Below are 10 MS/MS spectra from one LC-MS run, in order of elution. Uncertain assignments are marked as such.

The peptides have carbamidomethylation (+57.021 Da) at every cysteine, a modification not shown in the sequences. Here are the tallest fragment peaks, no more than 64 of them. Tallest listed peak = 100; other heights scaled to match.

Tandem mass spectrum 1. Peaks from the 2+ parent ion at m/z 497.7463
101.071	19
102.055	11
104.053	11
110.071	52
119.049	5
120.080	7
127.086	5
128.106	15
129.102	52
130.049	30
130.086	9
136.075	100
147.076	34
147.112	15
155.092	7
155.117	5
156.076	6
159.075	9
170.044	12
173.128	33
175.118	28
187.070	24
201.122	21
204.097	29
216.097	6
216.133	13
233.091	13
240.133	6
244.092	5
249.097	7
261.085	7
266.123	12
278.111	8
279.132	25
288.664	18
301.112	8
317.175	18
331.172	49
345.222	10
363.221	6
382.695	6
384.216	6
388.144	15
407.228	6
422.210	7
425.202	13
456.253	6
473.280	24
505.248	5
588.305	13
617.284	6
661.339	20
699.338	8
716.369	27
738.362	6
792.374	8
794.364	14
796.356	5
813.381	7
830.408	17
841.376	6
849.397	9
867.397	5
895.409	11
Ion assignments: 101.07 -> immonium Q, 136.08 -> immonium Y, 173.13 -> a2, 201.12 -> b2, 240.13 -> b3-H2O, 279.13 -> y2, 301.11 -> int. GDQ, 388.14 -> int. GDQS, 407.23 -> y3, 794.36 -> y7, 895.41 -> y8
Candidates:
#1 VTGDQSKPY 55%

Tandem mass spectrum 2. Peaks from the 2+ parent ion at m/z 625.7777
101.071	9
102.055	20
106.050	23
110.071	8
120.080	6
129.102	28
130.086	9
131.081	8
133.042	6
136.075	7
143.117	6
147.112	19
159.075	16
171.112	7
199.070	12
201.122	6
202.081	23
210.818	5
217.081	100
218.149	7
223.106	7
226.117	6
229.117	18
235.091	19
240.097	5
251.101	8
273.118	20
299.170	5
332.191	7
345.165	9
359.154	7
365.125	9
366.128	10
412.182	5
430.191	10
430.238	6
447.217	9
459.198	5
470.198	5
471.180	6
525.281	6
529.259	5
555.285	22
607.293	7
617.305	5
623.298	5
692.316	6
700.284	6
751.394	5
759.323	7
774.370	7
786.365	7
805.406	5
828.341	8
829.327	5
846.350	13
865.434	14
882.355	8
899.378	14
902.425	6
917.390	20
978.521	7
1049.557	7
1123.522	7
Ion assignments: 101.07 -> immonium Q, 102.06 -> immonium E, 106.05 -> y1, 131.08 -> a2, 159.08 -> b2, 217.08 -> y2-H2O, 235.09 -> y2, 273.12 -> int. ASN, 299.17 -> int. QAV, 359.15 -> int. TEQ, 430.19 -> int. ATEQ, 470.20 -> b6-H2O, 471.18 -> b6-NH3, 700.28 -> b8-H2O, 828.34 -> b9-H2O, 829.33 -> b9-NH3, 846.35 -> b9, 899.38 -> b10-H2O, 917.39 -> b10
Candidates:
#1 SASNGATEQAVES 90%
Molecular formula: C48H79N15O24; Share of listed intensity explained: 45%; Bond coverage: 5 of 12

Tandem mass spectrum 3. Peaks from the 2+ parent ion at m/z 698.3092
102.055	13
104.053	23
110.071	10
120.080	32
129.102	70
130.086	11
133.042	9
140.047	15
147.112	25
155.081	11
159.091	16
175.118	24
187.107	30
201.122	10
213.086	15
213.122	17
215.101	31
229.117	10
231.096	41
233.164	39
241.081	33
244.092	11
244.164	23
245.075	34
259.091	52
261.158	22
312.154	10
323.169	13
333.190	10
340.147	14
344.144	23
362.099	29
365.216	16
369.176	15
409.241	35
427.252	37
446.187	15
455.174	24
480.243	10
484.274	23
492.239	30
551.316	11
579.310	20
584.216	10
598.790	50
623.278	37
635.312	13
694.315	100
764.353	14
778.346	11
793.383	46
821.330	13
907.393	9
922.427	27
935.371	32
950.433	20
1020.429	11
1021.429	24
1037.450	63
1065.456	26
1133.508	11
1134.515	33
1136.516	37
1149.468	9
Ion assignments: 102.06 -> a1, 104.05 -> immonium M, 175.12 -> y1, 231.10 -> a2, 241.08 -> b2-H2O, 259.09 -> b2, 340.15 -> b3-H2O, 344.14 -> int. EVD, 455.17 -> b4-H2O, 492.24 -> y4, 584.22 -> b5-H2O, 623.28 -> y5, 694.32 -> y6, 793.38 -> y7, 922.43 -> y8, 1020.43 -> y9-NH3, 1021.43 -> y9-NH3 M+1, 1037.45 -> y9, 1136.52 -> y10
Candidates:
#1 EEVDEVAMSTER isolated at M+1 99%
Molecular formula: C55H91N15O25S; Share of listed intensity explained: 41%; Bond coverage: 8 of 11

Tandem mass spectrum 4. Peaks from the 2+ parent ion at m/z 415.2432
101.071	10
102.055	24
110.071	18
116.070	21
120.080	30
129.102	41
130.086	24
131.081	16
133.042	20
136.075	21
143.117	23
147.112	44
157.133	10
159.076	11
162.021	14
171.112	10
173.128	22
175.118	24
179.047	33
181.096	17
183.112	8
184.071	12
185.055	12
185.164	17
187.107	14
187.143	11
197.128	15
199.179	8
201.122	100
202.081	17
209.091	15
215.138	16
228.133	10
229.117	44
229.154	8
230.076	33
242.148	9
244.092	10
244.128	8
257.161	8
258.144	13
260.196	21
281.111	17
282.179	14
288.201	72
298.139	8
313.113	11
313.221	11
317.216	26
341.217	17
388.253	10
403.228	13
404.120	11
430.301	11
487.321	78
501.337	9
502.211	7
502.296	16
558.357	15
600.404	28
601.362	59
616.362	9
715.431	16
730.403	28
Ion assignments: 129.10 -> y1-H2O, 130.09 -> y1-NH3, 147.11 -> y1, 202.08 -> a2, 228.13 -> int. GLG, 230.08 -> b2, 260.20 -> y2, 317.22 -> y3, 341.22 -> int. IGLG, 430.30 -> y4, 487.32 -> y5, 600.40 -> y6, 715.43 -> y7
Candidates:
#1 NDIGLGIK 99%
Molecular formula: C36H64N10O12; Share of listed intensity explained: 28%; Bond coverage: 7 of 7

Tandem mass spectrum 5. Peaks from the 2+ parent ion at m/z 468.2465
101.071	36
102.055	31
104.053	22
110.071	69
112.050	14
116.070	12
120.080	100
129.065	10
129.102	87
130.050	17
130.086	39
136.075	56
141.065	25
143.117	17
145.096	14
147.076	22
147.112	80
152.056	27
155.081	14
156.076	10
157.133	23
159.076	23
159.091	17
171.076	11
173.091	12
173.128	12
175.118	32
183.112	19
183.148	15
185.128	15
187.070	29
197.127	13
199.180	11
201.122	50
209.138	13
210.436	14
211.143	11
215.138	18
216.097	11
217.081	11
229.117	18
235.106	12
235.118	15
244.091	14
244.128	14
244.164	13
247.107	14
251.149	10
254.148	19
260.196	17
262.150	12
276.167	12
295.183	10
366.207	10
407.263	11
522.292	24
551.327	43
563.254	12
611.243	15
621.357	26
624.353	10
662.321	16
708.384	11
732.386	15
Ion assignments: 101.07 -> immonium Q, 120.08 -> immonium F, 129.10 -> y1-H2O, 130.09 -> y1-NH3, 147.11 -> y1, 159.08 -> a2, 187.07 -> b2, 260.20 -> y2, 366.21 -> y6-H2O++, 407.26 -> y3, 522.29 -> y4, 621.36 -> y5, 732.39 -> y6-NH3
Candidates:
#1 ADQVDFIK 99%
Molecular formula: C42H66N10O14; Share of listed intensity explained: 35%; Bond coverage: 6 of 7

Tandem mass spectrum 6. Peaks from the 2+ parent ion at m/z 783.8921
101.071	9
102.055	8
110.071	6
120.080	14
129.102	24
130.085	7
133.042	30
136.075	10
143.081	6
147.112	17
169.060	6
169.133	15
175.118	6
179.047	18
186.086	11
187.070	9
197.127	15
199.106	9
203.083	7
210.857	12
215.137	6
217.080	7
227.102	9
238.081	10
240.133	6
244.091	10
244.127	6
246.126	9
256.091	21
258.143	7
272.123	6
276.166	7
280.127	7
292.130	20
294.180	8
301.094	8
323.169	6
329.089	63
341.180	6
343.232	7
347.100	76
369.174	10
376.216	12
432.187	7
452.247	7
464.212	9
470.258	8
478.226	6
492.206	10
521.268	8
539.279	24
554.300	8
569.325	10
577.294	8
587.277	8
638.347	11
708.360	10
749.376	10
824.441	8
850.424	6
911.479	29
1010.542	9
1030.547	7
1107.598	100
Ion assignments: 101.07 -> immonium Q, 102.06 -> a1, 129.10 -> y1-H2O, 130.09 -> y1-NH3, 133.04 -> immonium C(cam), 136.08 -> immonium Y, 147.11 -> y1, 169.06 -> b2-H2O, 169.13 -> int. PV-CO, 187.07 -> b2, 197.13 -> int. PV, 258.14 -> y2-NH3, 329.09 -> b3-H2O, 347.10 -> b3, 376.22 -> y3, 470.26 -> int. PVSSV, 521.27 -> y4-H2O, 539.28 -> y4, 554.30 -> y10++, 569.33 -> int. PVSSVV, 638.35 -> y5, 824.44 -> y7, 911.48 -> y8, 1010.54 -> y9, 1107.60 -> y10
Candidates:
#1 EGCIPVSSVVYTQK 99%
Molecular formula: C68H111N17O23S; Share of listed intensity explained: 60%; Bond coverage: 10 of 13

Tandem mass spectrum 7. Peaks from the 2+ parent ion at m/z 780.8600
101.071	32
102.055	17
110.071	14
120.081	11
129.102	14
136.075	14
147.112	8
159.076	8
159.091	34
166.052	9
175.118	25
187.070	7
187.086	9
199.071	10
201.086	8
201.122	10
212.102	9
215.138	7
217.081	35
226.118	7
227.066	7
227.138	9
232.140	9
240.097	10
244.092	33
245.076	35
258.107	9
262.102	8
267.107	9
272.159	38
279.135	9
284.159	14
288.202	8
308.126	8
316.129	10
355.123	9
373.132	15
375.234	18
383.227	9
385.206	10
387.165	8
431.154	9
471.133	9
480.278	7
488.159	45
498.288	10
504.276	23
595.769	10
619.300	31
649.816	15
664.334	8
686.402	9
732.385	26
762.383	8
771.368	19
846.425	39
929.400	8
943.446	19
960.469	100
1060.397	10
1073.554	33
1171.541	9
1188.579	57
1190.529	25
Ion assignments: 101.07 -> immonium Q, 102.06 -> immonium E, 175.12 -> y1, 201.12 -> int. SL, 217.08 -> a2, 227.07 -> b2-H2O, 240.10 -> int. EQ-H2O, 244.09 -> int. QD, 245.08 -> b2, 258.11 -> int. EQ, 288.20 -> y2, 355.12 -> b3-H2O, 373.13 -> b3, 375.23 -> y3, 471.13 -> b4-NH3, 488.16 -> b4, 504.28 -> y4, 619.30 -> y5, 649.82 -> y11-H2O++, 732.39 -> y6, 846.43 -> y7, 943.45 -> y8-NH3, 960.47 -> y8, 1073.55 -> y9, 1188.58 -> y10
Candidates:
#1 DEQDINNLDESLR 99%
Molecular formula: C62H101N19O28; Share of listed intensity explained: 60%; Bond coverage: 11 of 12

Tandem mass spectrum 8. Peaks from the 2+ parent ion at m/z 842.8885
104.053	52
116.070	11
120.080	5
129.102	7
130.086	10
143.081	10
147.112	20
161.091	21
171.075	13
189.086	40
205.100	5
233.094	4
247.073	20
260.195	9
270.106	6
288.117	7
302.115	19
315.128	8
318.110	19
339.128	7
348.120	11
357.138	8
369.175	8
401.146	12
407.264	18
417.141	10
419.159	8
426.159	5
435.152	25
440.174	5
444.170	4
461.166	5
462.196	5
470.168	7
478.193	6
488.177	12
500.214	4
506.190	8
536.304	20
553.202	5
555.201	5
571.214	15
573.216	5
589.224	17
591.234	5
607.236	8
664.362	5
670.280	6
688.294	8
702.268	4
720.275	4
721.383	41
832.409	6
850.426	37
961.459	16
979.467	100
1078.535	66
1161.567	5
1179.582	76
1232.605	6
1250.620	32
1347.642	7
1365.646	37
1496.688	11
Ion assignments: nothing assigned
Candidates: not identified

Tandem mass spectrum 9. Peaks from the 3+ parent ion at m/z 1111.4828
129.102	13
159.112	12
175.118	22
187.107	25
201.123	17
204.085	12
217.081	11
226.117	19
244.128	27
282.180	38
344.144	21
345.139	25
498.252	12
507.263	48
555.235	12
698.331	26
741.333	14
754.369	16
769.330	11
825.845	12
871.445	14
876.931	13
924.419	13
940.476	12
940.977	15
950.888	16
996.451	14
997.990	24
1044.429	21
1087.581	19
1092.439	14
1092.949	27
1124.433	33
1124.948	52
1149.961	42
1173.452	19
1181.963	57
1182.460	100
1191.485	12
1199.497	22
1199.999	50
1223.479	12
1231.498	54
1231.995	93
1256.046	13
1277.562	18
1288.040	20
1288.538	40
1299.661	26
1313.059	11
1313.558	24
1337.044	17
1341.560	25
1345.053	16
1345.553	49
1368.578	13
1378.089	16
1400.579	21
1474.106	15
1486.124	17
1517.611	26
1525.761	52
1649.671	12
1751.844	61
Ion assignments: 159.11 -> a2, 175.12 -> y1, 187.11 -> b2, 282.18 -> b3-H2O, 345.14 -> int. SEQ, 498.25 -> b5-H2O, 507.26 -> y4, 741.33 -> b7-NH3, 769.33 -> y6, 871.45 -> b8, 996.45 -> y9, 1044.43 -> y19++, 1092.44 -> y20-CH4SO++, 1092.95 -> y20-CH4SO++ M+1, 1124.43 -> y20++, 1149.96 -> y21-CH4SO++, 1173.45 -> y21-NH3++, 1181.96 -> y21++, 1182.46 -> y21++ M+1, 1199.50 -> y22-CH4SO++, 1200.00 -> y22-CH4SO++ M+1, 1231.50 -> y22++, 1232.00 -> y22++ M+1, 1277.56 -> y12-CH4SO, 1288.04 -> y23++, 1288.54 -> y23++ M+1, 1313.06 -> y24-CH4SO++, 1313.56 -> y24-CH4SO++ M+1, 1341.56 -> y12, 1345.05 -> y24++, 1400.58 -> y25-NH3++, 1649.67 -> y15
Candidates:
#1 VSLSEQNLVDCSTSYGNHGCQGGLM(+15.99)DNAFR 90%
Molecular formula: C135H210N42O51S3; Share of listed intensity explained: 58%; Bond coverage: 13 of 29

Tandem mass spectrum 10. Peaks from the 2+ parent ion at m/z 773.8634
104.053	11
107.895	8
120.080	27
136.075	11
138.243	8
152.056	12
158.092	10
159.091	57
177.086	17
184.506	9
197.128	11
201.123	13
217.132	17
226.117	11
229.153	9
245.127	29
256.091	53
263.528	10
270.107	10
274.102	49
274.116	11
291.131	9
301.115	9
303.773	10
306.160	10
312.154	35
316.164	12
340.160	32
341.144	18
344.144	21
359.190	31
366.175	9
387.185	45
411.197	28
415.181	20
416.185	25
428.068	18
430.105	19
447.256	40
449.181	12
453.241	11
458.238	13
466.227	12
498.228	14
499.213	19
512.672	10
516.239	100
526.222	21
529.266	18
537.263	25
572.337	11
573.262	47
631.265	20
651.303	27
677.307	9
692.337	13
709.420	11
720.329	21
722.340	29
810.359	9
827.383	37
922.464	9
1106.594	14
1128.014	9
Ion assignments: 120.08 -> immonium F, 159.09 -> immonium W, 177.09 -> y2, 197.13 -> int. PV, 217.13 -> int. FP-CO, 226.12 -> int. PGA, 245.13 -> int. FP, 256.09 -> b3-H2O, 270.11 -> int. DPG, 274.10 -> b3, 291.13 -> y3, 312.15 -> int. PVD, 340.16 -> int. PGAN, 341.14 -> int. DPGA, 359.19 -> a4, 387.19 -> b4, 411.20 -> int. PGANA, 458.24 -> int. TGLW, 466.23 -> int. PVDPG, 498.23 -> y6-H2O, 499.21 -> y6-NH3, 516.24 -> y6, 537.26 -> int. PVDPGA, 573.26 -> b5, 631.27 -> y7, 692.34 -> a6, 720.33 -> b6, 810.36 -> y9-NH3, 827.38 -> y9
Candidates:
#1 DTGLWFPVDPGANAS 99%
Molecular formula: C70H99N17O23; Share of listed intensity explained: 62%; Bond coverage: 8 of 14

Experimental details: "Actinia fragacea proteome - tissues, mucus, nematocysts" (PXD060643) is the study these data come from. Organism(s): Actinia fragacea. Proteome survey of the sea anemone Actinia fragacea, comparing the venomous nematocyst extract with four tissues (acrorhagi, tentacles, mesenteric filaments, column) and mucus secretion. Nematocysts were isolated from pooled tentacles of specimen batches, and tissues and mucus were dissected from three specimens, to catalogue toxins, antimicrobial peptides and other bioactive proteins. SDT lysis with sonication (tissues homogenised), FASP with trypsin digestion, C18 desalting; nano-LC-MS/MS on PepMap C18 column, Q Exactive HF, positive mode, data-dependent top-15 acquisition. Recorded for this sample: extract: SDT buffer protein extract, trypsin digest. enzyme=trypsin. Which instrument? Q Exactive HF.